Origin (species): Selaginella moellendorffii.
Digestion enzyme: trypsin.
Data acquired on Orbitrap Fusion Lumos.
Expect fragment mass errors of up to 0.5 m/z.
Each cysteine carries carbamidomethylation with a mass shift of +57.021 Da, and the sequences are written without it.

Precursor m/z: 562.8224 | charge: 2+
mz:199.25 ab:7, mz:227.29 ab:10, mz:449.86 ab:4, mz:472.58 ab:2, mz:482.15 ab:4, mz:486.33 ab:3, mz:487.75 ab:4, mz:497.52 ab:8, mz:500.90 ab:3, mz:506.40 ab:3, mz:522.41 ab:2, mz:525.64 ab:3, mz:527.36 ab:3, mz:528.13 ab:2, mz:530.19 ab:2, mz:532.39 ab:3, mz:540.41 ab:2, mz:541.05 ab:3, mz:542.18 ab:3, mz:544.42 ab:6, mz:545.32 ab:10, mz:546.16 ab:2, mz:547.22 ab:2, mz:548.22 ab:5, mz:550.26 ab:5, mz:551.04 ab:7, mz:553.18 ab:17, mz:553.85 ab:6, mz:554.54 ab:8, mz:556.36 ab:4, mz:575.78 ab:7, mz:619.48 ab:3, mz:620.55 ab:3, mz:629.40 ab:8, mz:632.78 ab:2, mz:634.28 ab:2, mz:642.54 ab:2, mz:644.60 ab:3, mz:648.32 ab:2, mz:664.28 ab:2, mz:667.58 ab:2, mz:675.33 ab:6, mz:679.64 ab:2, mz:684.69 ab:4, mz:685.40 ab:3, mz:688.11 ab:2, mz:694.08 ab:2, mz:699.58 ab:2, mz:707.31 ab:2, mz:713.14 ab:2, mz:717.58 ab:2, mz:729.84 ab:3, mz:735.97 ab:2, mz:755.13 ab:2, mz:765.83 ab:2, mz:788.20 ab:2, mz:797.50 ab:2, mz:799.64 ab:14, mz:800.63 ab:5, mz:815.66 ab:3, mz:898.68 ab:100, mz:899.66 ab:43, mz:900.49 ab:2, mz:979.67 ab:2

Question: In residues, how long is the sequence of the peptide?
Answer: 9 residues.

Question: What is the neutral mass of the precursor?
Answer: Applying (m/z − 1.00728) × 2 yields 1123.630 Da.

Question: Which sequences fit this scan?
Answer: LIVDNFLYK (strong)

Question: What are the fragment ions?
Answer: {"199.25": "a2+", "227.29": "b2+", "797.50": "b7-H2O+", "799.64": "y6+", "800.63": "y6+ isotope", "815.66": "b7+", "898.68": "y7+", "899.66": "y7+ isotope"}

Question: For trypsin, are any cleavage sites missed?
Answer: None were missed.

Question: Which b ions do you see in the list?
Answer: b2 and b7.